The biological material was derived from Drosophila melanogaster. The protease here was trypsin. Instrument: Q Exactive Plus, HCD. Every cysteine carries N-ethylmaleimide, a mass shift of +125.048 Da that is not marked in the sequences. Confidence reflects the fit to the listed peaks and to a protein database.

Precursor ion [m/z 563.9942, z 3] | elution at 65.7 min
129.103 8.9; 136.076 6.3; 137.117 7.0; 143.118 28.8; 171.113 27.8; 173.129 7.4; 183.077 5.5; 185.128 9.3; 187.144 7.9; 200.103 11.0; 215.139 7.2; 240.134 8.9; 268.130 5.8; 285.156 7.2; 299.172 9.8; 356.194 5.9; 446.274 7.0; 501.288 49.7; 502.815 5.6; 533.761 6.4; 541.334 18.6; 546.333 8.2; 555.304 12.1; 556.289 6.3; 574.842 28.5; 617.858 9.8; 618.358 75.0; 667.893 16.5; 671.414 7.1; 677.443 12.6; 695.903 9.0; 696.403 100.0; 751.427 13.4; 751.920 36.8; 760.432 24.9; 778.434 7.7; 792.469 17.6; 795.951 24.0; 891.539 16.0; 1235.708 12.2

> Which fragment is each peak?
a(2) 143.12, b(2) 171.11, y(1) 185.13, int(AQ) 200.10, int(QGV) 285.16, b(3) 299.17, b(4) 356.19, y(8)^2 446.27, y(9)^2 502.82, y(5) 541.33, y(10)^2 546.33, y(11)^2 574.84, y(12)^2 618.36, y(13)^2 667.89, y(6) 677.44, y(14)^2 696.40, y(15)-18^2 751.43, y(15)-17^2 751.92, y(15)^2 760.43, y(7) 792.47, y(16)^2 795.95, y(8) 891.54, y(12) 1235.71

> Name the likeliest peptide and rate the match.
VAQGVSGSIVDK[Label:13C(6)15N(2)]GSVLR[Label:13C(6)15N(4)]
Reliability: very strong, 99%

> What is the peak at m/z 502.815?
m/z 502.815: y(9)^2, the last 9 residues (IVDKGSVLR), charge 2+.

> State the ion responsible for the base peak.
The peak at m/z 696.403 is the ion y(14)^2, which here means the last 14 residues (GVSGSIVDKGSVLR), charge 2+.

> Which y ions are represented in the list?
y1, y5, y6, y7, y8, y9, y10, y11, y12, y13, y14, y15 and y16.

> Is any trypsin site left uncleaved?
Missed sites: 0.